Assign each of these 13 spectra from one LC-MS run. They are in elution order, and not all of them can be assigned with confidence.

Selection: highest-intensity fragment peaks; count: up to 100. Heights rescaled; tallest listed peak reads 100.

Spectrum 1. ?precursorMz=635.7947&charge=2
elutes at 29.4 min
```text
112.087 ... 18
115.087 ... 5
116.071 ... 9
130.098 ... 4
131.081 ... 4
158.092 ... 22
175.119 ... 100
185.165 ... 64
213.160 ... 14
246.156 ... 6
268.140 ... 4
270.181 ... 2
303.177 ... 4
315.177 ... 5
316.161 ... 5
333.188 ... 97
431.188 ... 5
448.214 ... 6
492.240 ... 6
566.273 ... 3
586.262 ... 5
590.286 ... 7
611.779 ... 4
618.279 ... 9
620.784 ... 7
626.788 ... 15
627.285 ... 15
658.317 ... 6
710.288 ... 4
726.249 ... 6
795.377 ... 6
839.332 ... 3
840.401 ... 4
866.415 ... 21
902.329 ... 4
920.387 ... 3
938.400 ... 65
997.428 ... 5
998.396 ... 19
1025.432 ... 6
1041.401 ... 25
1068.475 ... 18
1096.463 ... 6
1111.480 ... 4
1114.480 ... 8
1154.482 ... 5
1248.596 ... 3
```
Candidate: unassigned

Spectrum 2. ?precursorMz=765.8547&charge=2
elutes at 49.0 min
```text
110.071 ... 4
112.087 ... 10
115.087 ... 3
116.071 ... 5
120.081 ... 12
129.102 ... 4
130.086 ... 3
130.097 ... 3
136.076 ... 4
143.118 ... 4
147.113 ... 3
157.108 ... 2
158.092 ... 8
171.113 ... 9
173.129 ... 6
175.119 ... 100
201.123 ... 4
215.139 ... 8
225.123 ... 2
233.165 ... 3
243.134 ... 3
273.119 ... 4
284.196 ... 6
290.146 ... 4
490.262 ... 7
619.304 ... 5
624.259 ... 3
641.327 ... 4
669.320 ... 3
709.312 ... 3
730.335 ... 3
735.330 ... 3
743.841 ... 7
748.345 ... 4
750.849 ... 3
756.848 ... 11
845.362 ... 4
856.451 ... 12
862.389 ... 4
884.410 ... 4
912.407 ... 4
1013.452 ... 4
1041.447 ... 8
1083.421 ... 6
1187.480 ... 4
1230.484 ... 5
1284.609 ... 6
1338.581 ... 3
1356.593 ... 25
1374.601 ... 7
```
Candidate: IGIFSENEEVTDR + a sodium ion in place of a proton (+21.982 Da) (site open) (confidence 0.90)
Protein: Sarcoplasmic/endoplasmic reticulum calcium ATPase 1 (Atp2a1, Q8R429) | Protein's organism: Mus musculus
Explained peaks:
112.087,imm R-NH3
120.081,imm F
143.118,a2
157.108,y1-H2O
158.092,y1-NH3
171.113,b2
173.129,int(VT-CO)
175.119,y1
201.123,int(VT)
273.119,y2-NH3
284.196,b3
290.146,y2
490.262,y4
619.304,y5
624.259,y10^2+
641.327,a6
669.320,b6
709.312,y12^2+
730.335,y6-H2O
748.345,y6
756.848,prec-H2O^2+
845.362,y7-NH3
862.389,y7
884.410,a8
912.407,b8
1013.452,a9
1041.447,b9
1083.421,y9-NH3
1230.484,y10-NH3
1338.581,b12-H2O
1356.593,b12

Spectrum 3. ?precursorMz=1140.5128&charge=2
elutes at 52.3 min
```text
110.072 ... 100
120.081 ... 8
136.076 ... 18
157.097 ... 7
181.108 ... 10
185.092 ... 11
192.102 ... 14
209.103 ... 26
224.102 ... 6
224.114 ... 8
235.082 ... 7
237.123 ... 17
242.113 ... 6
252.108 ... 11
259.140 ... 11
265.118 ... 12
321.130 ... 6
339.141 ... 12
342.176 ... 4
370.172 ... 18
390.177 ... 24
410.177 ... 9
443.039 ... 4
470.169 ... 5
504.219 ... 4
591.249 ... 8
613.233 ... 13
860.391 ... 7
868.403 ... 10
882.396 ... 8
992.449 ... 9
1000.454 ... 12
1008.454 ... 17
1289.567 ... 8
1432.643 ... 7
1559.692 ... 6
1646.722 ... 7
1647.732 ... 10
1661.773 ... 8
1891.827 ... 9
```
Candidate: YTPSGQSGAAASESLFISNHAY plus a sodium ion in place of a proton (+21.982 Da), site not determined (confidence 0.40); or other (confidence 0.60)
Explained peaks:
110.072,imm H
120.081,imm F
136.076,imm Y
157.097,int(PS-CO)
181.108,int(HA-CO)
185.092,int(PS)
209.103,int(HA)
224.102,int(PSG-H2O)
224.114,int(NH-CO)
237.123,a2
242.113,int(PSG)
252.108,int(NH)
265.118,b2
321.130,int(SNH-H2O)
339.141,int(SNH)
370.172,int(PSGQ)
390.177,y3
410.177,int(SNHA)
504.219,y4
591.249,y5
1008.454,y20^2+
1289.567,y11
1559.692,y15
1646.722,y16
1647.732,y16 iso1

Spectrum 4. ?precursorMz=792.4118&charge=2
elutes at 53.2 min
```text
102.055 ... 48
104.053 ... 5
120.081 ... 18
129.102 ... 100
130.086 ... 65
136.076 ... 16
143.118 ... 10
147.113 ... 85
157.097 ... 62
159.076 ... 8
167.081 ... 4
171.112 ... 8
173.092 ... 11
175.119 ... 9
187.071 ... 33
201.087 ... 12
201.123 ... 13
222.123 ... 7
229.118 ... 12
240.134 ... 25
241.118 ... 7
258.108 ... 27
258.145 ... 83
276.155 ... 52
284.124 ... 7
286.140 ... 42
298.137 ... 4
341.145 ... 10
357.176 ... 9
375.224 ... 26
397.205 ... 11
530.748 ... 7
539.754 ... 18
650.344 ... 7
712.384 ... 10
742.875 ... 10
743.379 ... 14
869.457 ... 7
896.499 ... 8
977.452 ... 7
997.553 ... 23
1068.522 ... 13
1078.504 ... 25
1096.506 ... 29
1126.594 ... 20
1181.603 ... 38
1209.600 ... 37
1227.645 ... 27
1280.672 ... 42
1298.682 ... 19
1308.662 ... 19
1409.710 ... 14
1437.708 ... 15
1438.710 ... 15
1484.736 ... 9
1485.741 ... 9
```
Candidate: no peptide assigned

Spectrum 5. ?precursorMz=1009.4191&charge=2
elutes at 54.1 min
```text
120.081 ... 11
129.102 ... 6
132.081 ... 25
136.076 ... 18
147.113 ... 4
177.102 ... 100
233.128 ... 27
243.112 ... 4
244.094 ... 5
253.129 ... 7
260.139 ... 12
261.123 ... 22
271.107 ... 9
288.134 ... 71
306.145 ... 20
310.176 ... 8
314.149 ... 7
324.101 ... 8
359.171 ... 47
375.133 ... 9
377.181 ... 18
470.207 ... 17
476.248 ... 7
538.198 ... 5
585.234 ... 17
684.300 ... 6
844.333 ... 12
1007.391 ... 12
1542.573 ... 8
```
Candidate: [+57.0215]-FTAVEDQYYC[+57.0215]VDC[+57.0215]YK (confidence 0.70); or other (confidence 0.30)
Explained peaks:
120.081,imm F
129.102,y1-H2O
136.076,imm Y
147.113,y1
177.102,a1
244.094,int(DQ)
288.134,b2-H2O
306.145,b2
310.176,y2
324.101,int(YC[+57.0215])
359.171,b3-H2O
375.133,int(C[+57.0215]VD)
377.181,b3
470.207,y3
476.248,b4
538.198,int(YC[+57.0215]VD)
585.234,y4
684.300,y5
844.333,y6
1007.391,y7
1542.573,y11

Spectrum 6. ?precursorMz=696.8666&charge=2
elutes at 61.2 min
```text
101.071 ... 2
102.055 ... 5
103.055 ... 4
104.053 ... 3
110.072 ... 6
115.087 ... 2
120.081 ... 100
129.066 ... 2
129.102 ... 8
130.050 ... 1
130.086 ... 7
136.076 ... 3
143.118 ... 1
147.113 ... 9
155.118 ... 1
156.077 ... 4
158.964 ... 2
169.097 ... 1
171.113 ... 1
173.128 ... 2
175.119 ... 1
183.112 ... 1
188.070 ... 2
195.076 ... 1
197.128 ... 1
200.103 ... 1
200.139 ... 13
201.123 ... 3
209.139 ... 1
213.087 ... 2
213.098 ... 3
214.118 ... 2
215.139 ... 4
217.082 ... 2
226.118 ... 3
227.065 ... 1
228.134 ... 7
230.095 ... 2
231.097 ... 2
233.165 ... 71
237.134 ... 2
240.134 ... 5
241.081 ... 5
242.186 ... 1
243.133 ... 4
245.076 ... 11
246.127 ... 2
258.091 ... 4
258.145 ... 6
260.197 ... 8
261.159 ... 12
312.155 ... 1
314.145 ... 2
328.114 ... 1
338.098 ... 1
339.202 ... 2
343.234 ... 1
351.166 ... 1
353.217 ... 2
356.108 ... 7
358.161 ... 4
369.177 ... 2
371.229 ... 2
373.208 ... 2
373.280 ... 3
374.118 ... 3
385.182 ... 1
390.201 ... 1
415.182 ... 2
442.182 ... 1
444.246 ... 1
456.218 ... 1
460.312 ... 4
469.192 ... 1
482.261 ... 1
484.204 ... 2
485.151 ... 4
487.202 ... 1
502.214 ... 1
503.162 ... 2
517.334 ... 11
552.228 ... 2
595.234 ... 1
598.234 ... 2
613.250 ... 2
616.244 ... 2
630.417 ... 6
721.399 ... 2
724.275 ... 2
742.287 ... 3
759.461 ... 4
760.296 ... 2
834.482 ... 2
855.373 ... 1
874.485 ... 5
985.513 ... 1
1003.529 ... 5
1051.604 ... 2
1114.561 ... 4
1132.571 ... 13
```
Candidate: FIEEDELGSILK (confidence 0.99)
Mods: none | Calculated monoisotopic mass: 1391.7184 Da | Protein: Parvalbumin alpha (Pvalb, P32848) | Protein's organism: Mus musculus | Specificity: one end was not made by the enzyme
Explained peaks:
102.055,imm E
120.081,imm F
129.102,y1-H2O
130.086,y1-NH3
143.118,int(LG-CO)
147.113,y1
171.113,int(LG)
173.128,int(SI-CO)
183.112,int(SI-H2O)
201.123,int(SI)
215.139,int(IE-CO)
217.082,int(ED-CO)
227.065,int(ED-H2O)
233.165,a2
240.134,int(LGS-H2O)
242.186,y2-H2O
243.133,int(IE)
245.076,int(ED)
258.145,int(LGS)
260.197,y2
261.159,b2
356.108,int(EED-H2O)
358.161,int(DEL)
371.229,y7-H2O^2+
373.280,y3
374.118,int(EED)
390.201,b3
415.182,int(DELG)
460.312,y4
487.202,int(IEED)
503.162,int(EEDE)
517.334,y5
630.417,y6
759.461,y7
874.485,y8
985.513,y9-H2O
1003.529,y9
1114.561,y10-H2O
1132.571,y10

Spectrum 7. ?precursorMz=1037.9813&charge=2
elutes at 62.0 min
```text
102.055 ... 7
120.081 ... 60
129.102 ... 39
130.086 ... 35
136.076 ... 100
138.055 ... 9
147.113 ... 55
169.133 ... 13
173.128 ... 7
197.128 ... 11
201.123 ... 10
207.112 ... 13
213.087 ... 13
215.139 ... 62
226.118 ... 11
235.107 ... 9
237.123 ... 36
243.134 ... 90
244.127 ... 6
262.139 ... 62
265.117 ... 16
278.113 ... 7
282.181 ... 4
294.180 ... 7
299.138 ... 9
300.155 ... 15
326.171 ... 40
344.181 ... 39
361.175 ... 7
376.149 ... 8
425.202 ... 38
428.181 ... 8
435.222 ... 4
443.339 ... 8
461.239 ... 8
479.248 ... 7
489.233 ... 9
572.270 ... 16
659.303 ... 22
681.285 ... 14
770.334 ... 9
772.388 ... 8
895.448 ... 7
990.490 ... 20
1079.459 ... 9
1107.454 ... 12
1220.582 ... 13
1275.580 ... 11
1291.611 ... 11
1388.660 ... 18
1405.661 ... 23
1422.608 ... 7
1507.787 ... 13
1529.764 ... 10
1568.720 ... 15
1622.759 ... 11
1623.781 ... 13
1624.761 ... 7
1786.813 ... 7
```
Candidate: LETYYNATEPVISFYDK, carrying a sodium ion in place of a proton (+21.982 Da) at an undetermined site (confidence 0.90)
Protein: Adenylate kinase isoenzyme 1 (Ak1, Q9R0Y5) | Protein's organism: Mus musculus
Explained peaks:
102.055,imm E
120.081,imm F
129.102,y1-H2O
130.086,y1-NH3
136.076,imm Y
147.113,y1
169.133,int(PV-CO)
173.128,int(IS-CO)
197.128,int(PV)
201.123,int(IS)
207.112,int(SF-CO)
215.139,a2
235.107,int(SF)
237.123,int(TY-CO)
243.134,b2
244.127,y2-H2O
262.139,y2
265.117,int(TY)
278.113,int(YN)
326.171,b3-H2O
344.181,b3
425.202,y3
428.181,int(TYY)
461.239,int(E[+21.9819]PVI)
489.233,b4-H2O
572.270,y4
659.303,y5
772.388,y6
1079.459,a9
1107.454,b9
1220.582,y10
1291.611,y11
1405.661,y12
1568.720,y13

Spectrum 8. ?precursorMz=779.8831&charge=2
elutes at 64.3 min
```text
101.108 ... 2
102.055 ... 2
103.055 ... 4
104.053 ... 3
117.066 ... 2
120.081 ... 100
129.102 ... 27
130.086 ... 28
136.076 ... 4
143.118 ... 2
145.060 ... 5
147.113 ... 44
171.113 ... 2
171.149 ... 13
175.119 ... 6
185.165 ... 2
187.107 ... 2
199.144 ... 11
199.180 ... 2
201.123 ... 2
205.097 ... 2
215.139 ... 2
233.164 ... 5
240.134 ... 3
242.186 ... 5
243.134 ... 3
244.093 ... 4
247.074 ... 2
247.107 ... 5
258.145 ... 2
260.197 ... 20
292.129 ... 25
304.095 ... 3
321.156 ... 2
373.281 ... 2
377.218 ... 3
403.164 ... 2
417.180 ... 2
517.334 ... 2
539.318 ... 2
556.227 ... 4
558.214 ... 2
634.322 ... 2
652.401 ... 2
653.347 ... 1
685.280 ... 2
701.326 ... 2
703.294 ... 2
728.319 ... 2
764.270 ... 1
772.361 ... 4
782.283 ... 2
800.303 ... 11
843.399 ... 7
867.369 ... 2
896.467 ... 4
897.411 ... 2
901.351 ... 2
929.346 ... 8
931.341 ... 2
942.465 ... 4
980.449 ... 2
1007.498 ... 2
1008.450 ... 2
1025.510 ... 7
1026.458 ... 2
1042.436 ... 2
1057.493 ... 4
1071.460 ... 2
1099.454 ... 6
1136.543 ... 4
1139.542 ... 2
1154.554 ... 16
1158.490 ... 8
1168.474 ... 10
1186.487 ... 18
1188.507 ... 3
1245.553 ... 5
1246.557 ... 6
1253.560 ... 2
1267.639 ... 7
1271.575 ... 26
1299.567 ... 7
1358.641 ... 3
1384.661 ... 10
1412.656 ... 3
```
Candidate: SGFIEEDELGSILK + a sodium ion in place of a proton (+21.982 Da) (site open) (confidence 0.80); or SGFIEEDELGSILK with a sodium ion in place of a proton (+21.982 Da); the site is not settled (confidence 0.10)
The peaks leave doubt about the order of one residue pair.
Protein: Parvalbumin alpha (Pvalb, P32848) | Protein's organism: Mus musculus
Explained peaks (top candidate):
101.108,imm K
102.055,imm E
117.066,a2
120.081,imm F
129.102,y1-H2O
130.086,y1-NH3
143.118,int(LG-CO)
145.060,b2
147.113,y1
171.113,int(LG)
201.123,int(SI)
205.097,int(GF)
215.139,int(EL-CO)
240.134,int(LGS-H2O)
242.186,y2-H2O
243.134,int(EL)
258.145,int(LGS)
260.197,y2
292.129,b3
373.281,y3
517.334,y5
634.322,y11^2+
685.280,b6
800.303,b7
901.351,a8
929.346,b8
1042.436,b9
1071.460,a10
1099.454,b10
1136.543,y10-H2O
1154.554,y10
1158.490,a11
1168.474,b11-H2O
1186.487,b11
1267.639,y11
1271.575,a12
1299.567,b12
1384.661,a13
1412.656,b13

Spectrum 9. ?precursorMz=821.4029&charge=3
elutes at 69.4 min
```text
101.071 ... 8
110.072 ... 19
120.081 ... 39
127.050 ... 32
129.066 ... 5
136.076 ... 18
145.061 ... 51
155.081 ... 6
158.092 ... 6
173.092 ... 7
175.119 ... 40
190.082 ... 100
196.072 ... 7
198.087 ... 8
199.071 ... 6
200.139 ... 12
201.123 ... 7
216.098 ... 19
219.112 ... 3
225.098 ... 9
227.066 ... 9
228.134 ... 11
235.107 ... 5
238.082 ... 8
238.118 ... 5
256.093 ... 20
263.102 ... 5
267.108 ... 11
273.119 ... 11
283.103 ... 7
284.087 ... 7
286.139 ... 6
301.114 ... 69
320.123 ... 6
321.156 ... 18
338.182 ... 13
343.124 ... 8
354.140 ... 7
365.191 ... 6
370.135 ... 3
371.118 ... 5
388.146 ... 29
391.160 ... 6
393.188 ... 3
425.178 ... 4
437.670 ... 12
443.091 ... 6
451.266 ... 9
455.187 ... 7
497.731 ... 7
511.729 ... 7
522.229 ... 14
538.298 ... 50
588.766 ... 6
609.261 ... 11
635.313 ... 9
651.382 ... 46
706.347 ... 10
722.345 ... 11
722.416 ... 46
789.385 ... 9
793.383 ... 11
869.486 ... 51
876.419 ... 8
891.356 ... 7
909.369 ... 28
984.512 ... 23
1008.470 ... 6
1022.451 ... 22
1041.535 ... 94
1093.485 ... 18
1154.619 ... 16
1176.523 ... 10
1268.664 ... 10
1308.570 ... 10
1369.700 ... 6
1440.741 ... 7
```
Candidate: [+57.0215]-DQSPASHEIATNLGDFAISLYR (confidence 0.70); or other (confidence 0.30)
Explained peaks:
101.071,imm Q
110.072,imm H
120.081,imm F
136.076,imm Y
145.061,a1
155.081,int(AT-H2O)
158.092,y1-NH3
173.092,int(AT)
175.119,y1
198.087,int(QS-H2O)
200.139,int(NL-CO)
201.123,int(IS)
216.098,int(QS)
219.112,int(FA)
225.098,int(SH)
228.134,int(NL)
235.107,int(DF-CO)
263.102,int(DF)
267.108,int(HE)
273.119,a2
283.103,b2-H2O
284.087,b2-NH3
286.139,int(LGD)
301.114,b2
320.123,int(GDF)
321.156,y2-NH3
338.182,y2
354.140,int(SHE)
370.135,b3-H2O
371.118,b3-NH3
388.146,b3
391.160,int(GDFA)
393.188,int(PASH)
425.178,int(ASHE)
451.266,y3
455.187,b8^2+
511.729,b9^2+
522.229,int(PASHE)
538.298,y4
588.766,b11-H2O^2+
635.313,int(PASHEI)
651.382,y5
722.416,y6
869.486,y7
891.356,b8-H2O
909.369,b8
984.512,y8
1022.451,b9
1041.535,y9
1093.485,b10
1154.619,y10
1176.523,b11-H2O
1268.664,y11
1308.570,b12
1369.700,y12
1440.741,y13

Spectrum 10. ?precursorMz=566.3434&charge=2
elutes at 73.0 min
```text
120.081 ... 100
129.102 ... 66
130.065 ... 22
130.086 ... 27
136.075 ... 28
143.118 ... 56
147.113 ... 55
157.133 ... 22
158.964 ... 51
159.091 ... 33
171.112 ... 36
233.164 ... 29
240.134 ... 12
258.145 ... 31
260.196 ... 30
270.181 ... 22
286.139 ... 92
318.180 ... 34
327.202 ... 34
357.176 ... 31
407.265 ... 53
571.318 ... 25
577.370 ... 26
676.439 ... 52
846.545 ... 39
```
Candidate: DGIAVVGIFLK (confidence 0.99)
Mods: none | Calculated monoisotopic mass: 1130.6699 Da | Protein: Carbonic anhydrase 3 (Ca3, P16015) | Protein's organism: Mus musculus | Specificity: one end was not made by the enzyme
Explained peaks:
120.081,imm F
129.102,y1-H2O
130.086,y1-NH3
143.118,int(GI-CO)
147.113,y1
171.112,int(GI)
258.145,a3
260.196,y2
270.181,int(AVV)
286.139,b3
318.180,int(GIF)
327.202,int(AVVG)
357.176,b4
407.265,y3
577.370,y5
676.439,y6
846.545,y8

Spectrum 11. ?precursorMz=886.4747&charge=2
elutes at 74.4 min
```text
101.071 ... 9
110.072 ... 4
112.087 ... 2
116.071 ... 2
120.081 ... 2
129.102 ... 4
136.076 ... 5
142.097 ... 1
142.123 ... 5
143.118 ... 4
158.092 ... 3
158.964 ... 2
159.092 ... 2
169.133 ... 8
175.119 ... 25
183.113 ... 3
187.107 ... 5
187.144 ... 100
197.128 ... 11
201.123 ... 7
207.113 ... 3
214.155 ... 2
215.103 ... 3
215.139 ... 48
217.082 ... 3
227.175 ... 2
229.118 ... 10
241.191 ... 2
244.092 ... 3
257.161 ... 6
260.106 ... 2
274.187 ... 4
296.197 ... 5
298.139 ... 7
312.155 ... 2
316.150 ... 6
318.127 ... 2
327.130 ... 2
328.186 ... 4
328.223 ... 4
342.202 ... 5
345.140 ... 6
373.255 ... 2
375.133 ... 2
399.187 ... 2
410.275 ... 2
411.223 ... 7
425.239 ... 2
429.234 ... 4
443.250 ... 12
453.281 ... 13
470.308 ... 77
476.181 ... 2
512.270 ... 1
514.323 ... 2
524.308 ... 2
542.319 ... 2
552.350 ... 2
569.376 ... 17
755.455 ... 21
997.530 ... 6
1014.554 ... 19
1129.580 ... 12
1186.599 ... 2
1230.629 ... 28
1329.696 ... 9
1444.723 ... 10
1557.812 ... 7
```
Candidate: TILDVTDQMWVPVVR (confidence 0.99)
Mods: none | Calculated monoisotopic mass: 1770.9338 Da | Protein: Phosphoglycerate mutase 2 (Pgam2, O70250) | Protein's organism: Mus musculus | Specificity: one end was not made by the enzyme
Explained peaks:
101.071,imm Q
112.087,imm R-NH3
158.092,y1-NH3
159.092,imm W
175.119,y1
183.113,int(VT-H2O)
187.107,int(DV-CO)
187.144,a2
197.128,b2-H2O
201.123,int(VT)
215.103,int(DV)
215.139,b2
217.082,int(TD)
227.175,int(IL)
229.118,int(LD)
244.092,int(DQ)
257.161,y2-NH3
260.106,int(QM)
274.187,y2
296.197,int(VPV)
298.139,int(DVT-H2O)
316.150,int(DVT)
318.127,int(MW)
327.130,int(TDQ-H2O)
328.186,int(LDV)
328.223,b3
342.202,int(ILD)
345.140,int(TDQ)
373.255,y3
375.133,int(DQM)
425.239,b4-H2O
429.234,int(LDVT)
443.250,b4
453.281,y4-NH3
470.308,y4
476.181,int(TDQM)
514.323,a5
524.308,b5-H2O
542.319,b5
552.350,y5-NH3
569.376,y5
755.455,y6
997.530,y8-NH3
1014.554,y8
1129.580,y9
1230.629,y10
1329.696,y11
1444.723,y12
1557.812,y13

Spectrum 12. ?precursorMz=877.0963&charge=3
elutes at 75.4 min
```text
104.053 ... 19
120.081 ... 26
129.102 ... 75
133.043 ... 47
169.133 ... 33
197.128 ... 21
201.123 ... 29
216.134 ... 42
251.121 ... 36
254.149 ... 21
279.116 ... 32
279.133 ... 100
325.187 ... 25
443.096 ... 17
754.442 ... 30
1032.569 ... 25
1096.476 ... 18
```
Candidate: MFMSELSGNVIDIC[+57.0215]PVGALTSKPY (confidence 0.60); or other (confidence 0.40)
Explained peaks:
104.053,imm M
120.081,imm F
133.043,imm C(cam)
169.133,int(PV-CO)
197.128,int(PV)
201.123,int(LS)
216.134,int(SK)
251.121,a2
254.149,int(PVG)
279.116,b2
279.133,y2
325.187,int(PVGA)
1032.569,y10
1096.476,b10

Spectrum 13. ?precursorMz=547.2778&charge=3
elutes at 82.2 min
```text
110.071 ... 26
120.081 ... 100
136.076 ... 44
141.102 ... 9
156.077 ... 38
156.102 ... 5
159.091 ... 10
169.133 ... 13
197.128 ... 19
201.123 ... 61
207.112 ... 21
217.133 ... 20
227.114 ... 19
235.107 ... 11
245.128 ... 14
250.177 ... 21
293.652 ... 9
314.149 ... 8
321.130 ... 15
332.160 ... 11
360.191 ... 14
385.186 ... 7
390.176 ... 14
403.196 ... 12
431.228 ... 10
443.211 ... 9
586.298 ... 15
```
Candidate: DIPFSAIYFPVYAH (confidence 0.80); or other (confidence 0.20)
Explained peaks:
110.071,imm H
120.081,imm F
136.076,imm Y
156.077,y1
169.133,int(PV-CO)
197.128,int(PV)
201.123,a2
207.112,int(FS-CO)
227.114,y2
235.107,int(FS)
245.128,y4^2+
293.652,y5^2+
314.149,int(PFS-H2O)
332.160,int(PFS)
360.191,int(PVY)
390.176,y3
403.196,int(PFSA)
431.228,int(PVYA)
586.298,y5

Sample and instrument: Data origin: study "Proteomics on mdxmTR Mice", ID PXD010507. Biological source: Mus musculus. Conditions of this sample: strain: mdxmTR; material: skeletal muscle. The protease here was trypsin. Instrument | Q Exactive.